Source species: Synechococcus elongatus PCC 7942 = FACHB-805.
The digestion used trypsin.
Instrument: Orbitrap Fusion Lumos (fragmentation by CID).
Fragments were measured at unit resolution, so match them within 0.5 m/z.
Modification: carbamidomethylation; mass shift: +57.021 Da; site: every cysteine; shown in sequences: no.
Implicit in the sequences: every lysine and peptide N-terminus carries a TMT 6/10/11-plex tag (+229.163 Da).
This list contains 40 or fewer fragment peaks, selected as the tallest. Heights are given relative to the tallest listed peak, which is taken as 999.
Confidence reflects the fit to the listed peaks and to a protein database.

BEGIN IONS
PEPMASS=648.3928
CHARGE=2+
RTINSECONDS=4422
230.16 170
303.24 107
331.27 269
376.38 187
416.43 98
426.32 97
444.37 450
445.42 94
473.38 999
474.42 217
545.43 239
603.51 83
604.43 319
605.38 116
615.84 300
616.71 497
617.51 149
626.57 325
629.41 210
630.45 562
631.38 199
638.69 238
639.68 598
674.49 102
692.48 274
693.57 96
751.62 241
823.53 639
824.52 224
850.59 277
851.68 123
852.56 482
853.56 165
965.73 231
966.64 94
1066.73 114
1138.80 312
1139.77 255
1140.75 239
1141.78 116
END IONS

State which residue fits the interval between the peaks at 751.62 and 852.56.
A gap of 100.94 fits threonine (T), residue mass 101.05.

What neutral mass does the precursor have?
First m/z − 1.00728, then × 2: 1294.771 Da.

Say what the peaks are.
376.38 y1
473.38 y2
604.43 y3
751.62 y4
852.56 y5
965.73 y6
331.27 b1
444.37 b2
545.43 b3
692.48 b4
823.53 b5
426.32 b2-H2O
674.49 b4-H2O
303.24 a1
416.43 a2
639.68 prec-H2O++
445.42 b2 iso1
474.42 y2 iso1
605.38 y3 iso1
693.57 b4 iso1
824.52 b5 iso1
853.56 y5 iso1
966.64 y6 iso1

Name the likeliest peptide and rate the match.
TITFMPK - 0.99

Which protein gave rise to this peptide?
Glutamine synthetase (Synpcc7942_2156, Q31L83), residues 255 to 261; it is shared, with other genes numbering 2.

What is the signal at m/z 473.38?
m/z 473.38 corresponds to y2, i.e. the last 2 residues (PK), charge 1+.

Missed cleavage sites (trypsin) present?
It has none.